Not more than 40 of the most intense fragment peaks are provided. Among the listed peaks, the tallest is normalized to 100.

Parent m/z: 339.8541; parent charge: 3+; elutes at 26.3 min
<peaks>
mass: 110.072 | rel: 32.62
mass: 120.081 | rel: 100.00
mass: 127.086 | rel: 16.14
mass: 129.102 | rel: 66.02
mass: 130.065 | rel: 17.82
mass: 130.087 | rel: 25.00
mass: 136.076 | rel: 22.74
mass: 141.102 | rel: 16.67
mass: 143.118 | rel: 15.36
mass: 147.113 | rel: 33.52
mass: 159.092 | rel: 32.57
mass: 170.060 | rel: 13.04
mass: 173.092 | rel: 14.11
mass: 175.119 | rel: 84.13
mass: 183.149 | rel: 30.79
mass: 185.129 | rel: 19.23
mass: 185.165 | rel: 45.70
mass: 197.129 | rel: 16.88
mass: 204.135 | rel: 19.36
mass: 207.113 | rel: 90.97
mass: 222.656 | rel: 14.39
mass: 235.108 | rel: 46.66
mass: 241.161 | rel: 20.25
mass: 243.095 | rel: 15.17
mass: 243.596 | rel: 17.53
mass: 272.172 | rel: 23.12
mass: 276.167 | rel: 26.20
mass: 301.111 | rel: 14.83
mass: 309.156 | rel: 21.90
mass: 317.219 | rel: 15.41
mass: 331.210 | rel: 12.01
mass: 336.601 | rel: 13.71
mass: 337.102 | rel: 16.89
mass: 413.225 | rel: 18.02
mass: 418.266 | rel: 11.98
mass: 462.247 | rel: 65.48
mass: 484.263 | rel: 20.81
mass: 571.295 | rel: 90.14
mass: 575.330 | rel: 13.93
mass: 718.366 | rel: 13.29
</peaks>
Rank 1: LVSFSATHR
P(correct): 98%
Chemical formula: C45H72N14O13 | Theoretical neutral mass: 1016.5403 Da | Precursor mass error: +0.1 ppm | Bond coverage: 5 of 8 | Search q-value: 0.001 | Observed mass: 1016.540 Da | Residues the ladder does not order: L1-S3, T7-H8
Labelled peaks:
<peaks>
mass: 110.072 | rel: 32.62 | id: imm(H)
mass: 120.081 | rel: 100.00 | id: imm(F)
mass: 127.086 | rel: 16.14 | id: none
mass: 129.102 | rel: 66.02 | id: none
mass: 130.065 | rel: 17.82 | id: none
mass: 130.087 | rel: 25.00 | id: none
mass: 136.076 | rel: 22.74 | id: none
mass: 141.102 | rel: 16.67 | id: none
mass: 143.118 | rel: 15.36 | id: none
mass: 147.113 | rel: 33.52 | id: none
mass: 159.092 | rel: 32.57 | id: none
mass: 170.060 | rel: 13.04 | id: none
mass: 173.092 | rel: 14.11 | id: int(AT)
mass: 175.119 | rel: 84.13 | id: y1+
mass: 183.149 | rel: 30.79 | id: none
mass: 185.129 | rel: 19.23 | id: none
mass: 185.165 | rel: 45.70 | id: a2+
mass: 197.129 | rel: 16.88 | id: none
mass: 204.135 | rel: 19.36 | id: none
mass: 207.113 | rel: 90.97 | id: int(SF-CO)
mass: 222.656 | rel: 14.39 | id: none
mass: 235.108 | rel: 46.66 | id: int(SF)
mass: 241.161 | rel: 20.25 | id: none
mass: 243.095 | rel: 15.17 | id: none
mass: 243.596 | rel: 17.53 | id: none
mass: 272.172 | rel: 23.12 | id: none
mass: 276.167 | rel: 26.20 | id: none
mass: 301.111 | rel: 14.83 | id: none
mass: 309.156 | rel: 21.90 | id: none
mass: 317.219 | rel: 15.41 | id: none
mass: 331.210 | rel: 12.01 | id: none
mass: 336.601 | rel: 13.71 | id: none
mass: 337.102 | rel: 16.89 | id: none
mass: 413.225 | rel: 18.02 | id: y3+
mass: 418.266 | rel: 11.98 | id: none
mass: 462.247 | rel: 65.48 | id: none
mass: 484.263 | rel: 20.81 | id: y4+
mass: 571.295 | rel: 90.14 | id: y5+
mass: 575.330 | rel: 13.93 | id: none
mass: 718.366 | rel: 13.29 | id: y6+
</peaks>

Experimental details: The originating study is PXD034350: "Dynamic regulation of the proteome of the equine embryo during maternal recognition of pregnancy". Species: Equus caballus. Recorded for this sample: material: embryo (conceptus). The digestion used trypsin. Spectra were recorded on Q Exactive HF using HCD fragmentation.